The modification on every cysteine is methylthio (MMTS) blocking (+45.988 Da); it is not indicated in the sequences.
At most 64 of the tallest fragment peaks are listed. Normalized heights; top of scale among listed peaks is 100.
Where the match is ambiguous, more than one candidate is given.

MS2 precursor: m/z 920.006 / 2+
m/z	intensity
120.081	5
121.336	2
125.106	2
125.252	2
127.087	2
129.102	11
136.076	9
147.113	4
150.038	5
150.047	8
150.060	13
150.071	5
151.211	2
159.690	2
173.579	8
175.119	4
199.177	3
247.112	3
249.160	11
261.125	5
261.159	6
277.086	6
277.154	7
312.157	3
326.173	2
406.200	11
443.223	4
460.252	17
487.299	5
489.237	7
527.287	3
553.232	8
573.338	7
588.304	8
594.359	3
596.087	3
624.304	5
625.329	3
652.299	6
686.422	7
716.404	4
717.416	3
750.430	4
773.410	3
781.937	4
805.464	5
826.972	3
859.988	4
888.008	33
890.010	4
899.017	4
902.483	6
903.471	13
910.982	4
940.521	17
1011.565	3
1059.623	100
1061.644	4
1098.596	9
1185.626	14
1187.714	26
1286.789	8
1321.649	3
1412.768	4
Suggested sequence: YLEM(+15.99)VKPYILLPSTR
Certainty: 99%
Monoisotopic mass: 1838.0012 Da; Protein: Secretoglobin, family 2A, member 2 (Scgb2a2, J3KMP9); Taxon: Mus musculus; Measured neutral mass: 1837.997 Da; Residues the ladder does not order: Y1-L2, P7-I9, P12-T14
Ions assigned: 136.076 [Imm-Y] | 175.119 [y1] | 247.112 [M(+15.99)V internal] | 249.160 [a2] | 261.125 [PY internal] | 277.086 [EM(+15.99) internal] | 277.154 [b2] | 406.200 [b3] | 443.223 [y4-17] | 460.252 [y4] | 489.237 [b4-64] | 553.232 [b4] | 573.338 [y5] | 588.304 [b5-64] | 594.359 [y10(2+)] | 624.304 [a5] | 625.329 [b10-17(2+)] | 652.299 [b5] | 686.422 [y6] | 717.416 [y12(2+)] | 773.410 [b13-18(2+)] | 781.937 [y13(2+)] | 888.008 [precursor-64(2+)] | 1059.623 [y9] | 1187.714 [y10] | 1286.789 [y11]
Probably co-isolated: IDAENLSSAPQLDQALR [z=2] - 487.299 [y4] | 940.521 [y8] | 1011.565 [y9] | 1098.596 [y10] | 1185.626 [y11]

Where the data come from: The sample material stems from Mus musculus. Sample conditions: material: lacrimal gland; strain: BALB/c; health: healthy control; time: 38 weeks of age; extract: urea lysate, S-Trap tryptic digest. Digestion was done with trypsin. MS/MS on Orbitrap Fusion ETD, fragmentation by HCD.